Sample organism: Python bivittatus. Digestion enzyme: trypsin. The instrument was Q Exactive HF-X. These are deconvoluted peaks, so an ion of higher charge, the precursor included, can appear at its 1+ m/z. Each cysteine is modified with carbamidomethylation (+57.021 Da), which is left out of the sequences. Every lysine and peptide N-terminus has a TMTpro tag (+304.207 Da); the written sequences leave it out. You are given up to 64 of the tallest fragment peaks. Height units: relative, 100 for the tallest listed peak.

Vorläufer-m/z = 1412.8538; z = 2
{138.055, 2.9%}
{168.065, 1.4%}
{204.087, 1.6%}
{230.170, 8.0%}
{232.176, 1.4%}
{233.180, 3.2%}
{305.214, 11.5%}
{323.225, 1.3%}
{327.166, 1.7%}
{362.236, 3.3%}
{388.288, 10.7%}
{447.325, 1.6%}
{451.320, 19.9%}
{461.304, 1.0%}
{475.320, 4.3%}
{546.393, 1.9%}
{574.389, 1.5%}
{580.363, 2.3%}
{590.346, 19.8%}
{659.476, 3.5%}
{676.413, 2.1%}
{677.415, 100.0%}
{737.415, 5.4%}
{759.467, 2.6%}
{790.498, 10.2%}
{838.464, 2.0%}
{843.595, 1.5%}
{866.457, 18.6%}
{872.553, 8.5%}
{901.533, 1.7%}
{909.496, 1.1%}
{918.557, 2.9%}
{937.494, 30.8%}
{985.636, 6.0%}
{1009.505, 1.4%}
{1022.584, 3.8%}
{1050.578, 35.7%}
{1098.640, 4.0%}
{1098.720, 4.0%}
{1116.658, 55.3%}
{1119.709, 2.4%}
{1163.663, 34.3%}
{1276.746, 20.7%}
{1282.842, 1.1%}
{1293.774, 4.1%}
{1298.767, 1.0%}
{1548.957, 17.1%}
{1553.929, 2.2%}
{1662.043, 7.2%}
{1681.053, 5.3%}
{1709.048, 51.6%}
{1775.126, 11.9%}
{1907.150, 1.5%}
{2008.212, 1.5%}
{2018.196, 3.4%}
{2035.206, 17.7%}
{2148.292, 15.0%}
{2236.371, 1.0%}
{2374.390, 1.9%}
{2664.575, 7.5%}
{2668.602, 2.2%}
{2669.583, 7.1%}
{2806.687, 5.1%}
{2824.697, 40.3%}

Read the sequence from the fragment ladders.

Precursor: m/z 1412.8538; charge: 2+; neutral mass: 2823.693 Da.

y fragments, read from the C-terminus, starting with one water and one proton (19.018):
y1 451.320: +432.302 = K(+304.21)
y2 580.363: +129.043 = E
y3 677.415: +97.052 = P
y4 790.498: +113.083 = L/I
y5 918.557: +128.059 = Q
y7 1116.658: +198.101 = possibly P + T
y8 1548.957: +432.299 = K(+304.21)
y9 1662.043: +113.086 = L/I
y10 1775.126: +113.083 = L/I
Step from the final y ion to the whole peptide (MH+): 1049.57 = a gap (residues unknown)

For the b series, read from the N-terminus and start from a proton (1.007):
b1 362.236: +361.229 = G with the terminal +304.21
b2 475.320: +113.084 = L/I
b3 590.346: +115.026 = D
b4 737.415: +147.069 = F
b5 866.457: +129.042 = E
b6 937.494: +71.037 = A
b7 1050.578: +113.084 = L/I
b8 1163.663: +113.085 = L/I
b9 1276.746: +113.083 = L/I
b10 1709.048: +432.302 = K(+304.21)
b12 1907.150: +198.102 = possibly P + T
b13 2035.206: +128.056 = Q
b14 2148.292: +113.086 = L/I
b16 2374.390: +226.098 = possibly E + P
Mass difference, last b ion to MH+ minus H2O: 432.30 = K(+304.21)

Putting the steps together: GLDFEALLLK(198.102 Da)QLPEK. This is not a full sequence. L stands for leucine or isoleucine, which have the same mass.

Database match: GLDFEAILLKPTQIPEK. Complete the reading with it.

The gap of 198.102 is PT, calculated 198.100.
Total: 2823.693 Da calculated, 2823.693 Da from the precursor.

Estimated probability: 99%
Assignments: cleaved tag 305.214, internal PTQ 327.166, b(1) 362.236, a(2) 447.325, y(1) 451.320, b(2) 475.320, internal LK 546.393, y(2) 580.363, b(3) 590.346, internal LLK 659.476, y(3) 677.415, b(4) 737.415, internal KPTQ 759.467, y(4) 790.498, a(5) 838.464, b(5) 866.457, y(5)-NH3 901.533, a(6) 909.496, y(5) 918.557, b(6) 937.494, a(7) 1022.584, b(7) 1050.578, y(7)-H2O 1098.640, y(7) 1116.658, b(8) 1163.663, b(9) 1276.746, y(8) 1548.957, y(9) 1662.043, a(10) 1681.053, b(10) 1709.048, y(10) 1775.126, b(12) 1907.150, b(13)-NH3 2018.196, b(13) 2035.206, b(14) 2148.292, b(16) 2374.390, parent 2824.697